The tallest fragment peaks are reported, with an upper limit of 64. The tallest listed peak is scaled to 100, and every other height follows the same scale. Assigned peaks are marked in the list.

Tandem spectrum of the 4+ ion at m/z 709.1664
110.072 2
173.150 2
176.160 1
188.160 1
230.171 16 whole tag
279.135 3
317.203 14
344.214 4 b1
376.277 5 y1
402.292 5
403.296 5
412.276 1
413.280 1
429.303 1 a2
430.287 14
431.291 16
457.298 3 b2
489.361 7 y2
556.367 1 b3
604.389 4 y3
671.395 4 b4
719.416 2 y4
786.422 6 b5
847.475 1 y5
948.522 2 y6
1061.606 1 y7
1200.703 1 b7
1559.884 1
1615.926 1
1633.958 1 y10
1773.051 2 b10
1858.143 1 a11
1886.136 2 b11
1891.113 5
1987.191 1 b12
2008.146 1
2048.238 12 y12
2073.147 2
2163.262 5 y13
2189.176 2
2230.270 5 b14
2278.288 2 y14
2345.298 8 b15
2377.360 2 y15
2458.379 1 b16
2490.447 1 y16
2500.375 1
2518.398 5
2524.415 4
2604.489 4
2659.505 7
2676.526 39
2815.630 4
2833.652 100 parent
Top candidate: (tmt)-NIVDDGK(tmt)SQK(tmt)LTQDDIK(tmt)
Estimated probability: 99%
Formula: C112[13C]16H217N27[15N]4O39
Calculated mass: 2832.6368 Da
Precursor error: -0.1 ppm
Bonds covered: 13 of 16
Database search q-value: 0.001
Protein's organism: Homo sapiens
Neutral mass: 2832.636 Da
Residues the ladder does not order: G6-K7, S8-K10

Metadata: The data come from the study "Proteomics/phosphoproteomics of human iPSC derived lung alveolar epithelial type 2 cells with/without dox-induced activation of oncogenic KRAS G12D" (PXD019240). The sample derives from Homo sapiens. Sample conditions: strain: iPSC line with NKX2-1 GFP and SFTPC tdTomato reporters; material: iPSC-derived alveolar epithelial type 2 cells; genotype: doxycycline-inducible KRAS G12D in AAVS1; extract: whole proteome; tmt mix: doxycycline vs vehicle. Digestion protease: trypsin. Mass spectrometer: Q Exactive HF-X. These are deconvoluted peaks, so an ion of higher charge, the precursor included, can appear at its 1+ m/z.